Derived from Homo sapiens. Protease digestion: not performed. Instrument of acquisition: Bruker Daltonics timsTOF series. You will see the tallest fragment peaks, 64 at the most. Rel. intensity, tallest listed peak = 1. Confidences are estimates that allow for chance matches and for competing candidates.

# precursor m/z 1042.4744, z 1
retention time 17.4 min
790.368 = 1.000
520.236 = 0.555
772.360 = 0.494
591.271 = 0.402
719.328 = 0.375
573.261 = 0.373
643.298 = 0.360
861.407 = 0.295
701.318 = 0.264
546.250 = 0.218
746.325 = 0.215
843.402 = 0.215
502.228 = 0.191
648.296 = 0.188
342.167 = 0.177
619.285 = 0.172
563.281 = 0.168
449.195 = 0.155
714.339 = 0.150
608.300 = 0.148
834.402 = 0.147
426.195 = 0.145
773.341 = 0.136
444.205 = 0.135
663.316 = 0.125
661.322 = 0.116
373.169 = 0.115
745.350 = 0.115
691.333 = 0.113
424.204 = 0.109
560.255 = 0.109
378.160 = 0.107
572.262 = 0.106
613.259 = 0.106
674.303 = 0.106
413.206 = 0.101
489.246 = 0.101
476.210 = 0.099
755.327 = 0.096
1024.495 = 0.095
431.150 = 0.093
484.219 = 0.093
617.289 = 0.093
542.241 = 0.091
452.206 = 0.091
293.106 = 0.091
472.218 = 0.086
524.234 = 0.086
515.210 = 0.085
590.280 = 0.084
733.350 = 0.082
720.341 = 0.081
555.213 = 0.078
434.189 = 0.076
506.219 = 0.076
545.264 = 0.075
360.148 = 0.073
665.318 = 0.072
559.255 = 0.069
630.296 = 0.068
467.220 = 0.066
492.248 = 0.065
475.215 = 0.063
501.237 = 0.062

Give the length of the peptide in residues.
Its length is 10 residues.

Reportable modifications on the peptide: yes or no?
Modifications to report: none.

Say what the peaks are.
452.206 → y4
665.318 → y7
378.160 → b3
449.195 → b4
520.236 → b5
591.271 → b6
719.328 → b7
790.368 → b8
861.407 → b9
506.219 → y5-NH3
648.296 → y7-NH3
502.228 → b5-H2O
573.261 → b6-H2O
701.318 → b7-H2O
772.360 → b8-H2O
773.341 → b8-NH3
843.402 → b9-H2O
563.281 → a6
691.333 → a7
373.169 → int TEAA
720.341 → b7 isotope

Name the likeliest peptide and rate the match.
1) FTEAAAQAAY - 99%

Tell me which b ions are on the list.
b3, b4, b5, b6, b7, b8 and b9.

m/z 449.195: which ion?
The m/z 449.195 peak is b4, meaning the first 4 residues (FTEA), charge 1+.

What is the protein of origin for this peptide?
Talin-1 (TLN1, Q9Y490), residues 1436 to 1445.